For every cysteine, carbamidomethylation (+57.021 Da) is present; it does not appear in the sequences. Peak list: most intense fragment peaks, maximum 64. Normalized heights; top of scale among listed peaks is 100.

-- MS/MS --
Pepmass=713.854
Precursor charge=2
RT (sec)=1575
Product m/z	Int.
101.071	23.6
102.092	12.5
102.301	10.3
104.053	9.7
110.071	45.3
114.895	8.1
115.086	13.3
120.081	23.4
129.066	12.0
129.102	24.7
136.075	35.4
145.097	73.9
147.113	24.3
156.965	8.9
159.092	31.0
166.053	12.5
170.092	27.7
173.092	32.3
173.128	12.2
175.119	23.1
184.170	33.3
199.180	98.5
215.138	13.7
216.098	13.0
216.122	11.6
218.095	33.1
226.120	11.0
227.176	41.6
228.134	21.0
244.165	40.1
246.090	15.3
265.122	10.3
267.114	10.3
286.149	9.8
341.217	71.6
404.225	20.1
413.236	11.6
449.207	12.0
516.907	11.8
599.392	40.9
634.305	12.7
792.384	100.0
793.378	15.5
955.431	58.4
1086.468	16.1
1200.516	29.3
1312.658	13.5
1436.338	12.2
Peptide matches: {"IINMYGTTETQR": "99%"}
Modified residues: none
Share of listed intensity explained: 51%
Bonds covered: 7 of 11
Specificity: one end was not made by the enzyme
Labelled peaks:
792.384	y7
199.180	a2
341.217	b3
955.431	y8
227.176	b2
136.075	imm(Y)
218.095	internal-NM-CO
1200.516	y10
101.071	imm(Q)
175.119	y1
228.134	internal-IN
404.225	y3
1086.468	y9
793.378	b7
246.090	internal-NM
634.305	y5
286.149	y2-NH3
104.053	imm(M)

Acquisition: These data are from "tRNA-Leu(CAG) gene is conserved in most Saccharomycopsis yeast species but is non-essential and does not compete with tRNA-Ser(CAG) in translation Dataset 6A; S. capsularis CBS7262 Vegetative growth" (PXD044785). Sample organism: Saccharomycopsis capsularis. Conditions of this sample: strain: CBS7262; material: cells; time: vegetative growth, 3 days; medium: YPD agar. Digestion: trypsin. Mass spectrometer Q Exactive, fragmentation HCD.